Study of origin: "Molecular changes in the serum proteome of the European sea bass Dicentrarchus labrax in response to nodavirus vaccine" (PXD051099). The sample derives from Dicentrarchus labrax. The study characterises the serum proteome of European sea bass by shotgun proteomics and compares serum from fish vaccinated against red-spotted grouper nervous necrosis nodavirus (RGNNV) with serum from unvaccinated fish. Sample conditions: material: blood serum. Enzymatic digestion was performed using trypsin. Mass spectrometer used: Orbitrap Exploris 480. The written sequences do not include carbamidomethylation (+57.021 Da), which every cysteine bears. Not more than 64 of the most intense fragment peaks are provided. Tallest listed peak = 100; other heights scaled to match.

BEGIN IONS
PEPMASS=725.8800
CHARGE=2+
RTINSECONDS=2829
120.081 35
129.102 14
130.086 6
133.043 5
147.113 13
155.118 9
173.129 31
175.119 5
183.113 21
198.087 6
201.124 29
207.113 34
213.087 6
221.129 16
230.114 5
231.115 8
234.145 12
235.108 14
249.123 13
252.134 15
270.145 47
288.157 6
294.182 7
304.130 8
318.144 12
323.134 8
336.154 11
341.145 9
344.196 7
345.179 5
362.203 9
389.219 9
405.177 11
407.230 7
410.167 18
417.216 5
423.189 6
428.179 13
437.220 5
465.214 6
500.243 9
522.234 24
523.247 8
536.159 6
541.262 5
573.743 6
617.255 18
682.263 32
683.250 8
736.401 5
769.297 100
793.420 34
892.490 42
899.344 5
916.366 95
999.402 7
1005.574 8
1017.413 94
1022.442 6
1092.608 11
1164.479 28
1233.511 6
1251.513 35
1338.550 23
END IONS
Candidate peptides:
  ETQSIVGSQQVFK [very high]
Monoisotopic mass: 1449.7464 Da; Intensity explained: 19%; Backbone bonds with an ion: 7 of 12; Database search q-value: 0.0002
Assigned peaks: y1 (147.113), y2 (294.182), y6 (736.401), y7 (793.420), y8 (892.490), y9 (1005.574), y10 (1092.608), y1-H2O (129.102), y1-NH3 (130.086), b2-H2O (213.087), b3-H2O (341.145), b4-H2O (428.179), b5-H2O (541.262), immonium F (120.081)
Probably mixed in: LSSFTFSCCQSK, 2+, precursor 726.32. Ions: b2 (201.124), y2 (234.145), b3 (288.157), y3 (362.203), y4 (522.234), y5 (682.263), y6 (769.297), y7 (916.366), y8 (1017.413), y9 (1164.479), y10 (1251.513), y11 (1338.550)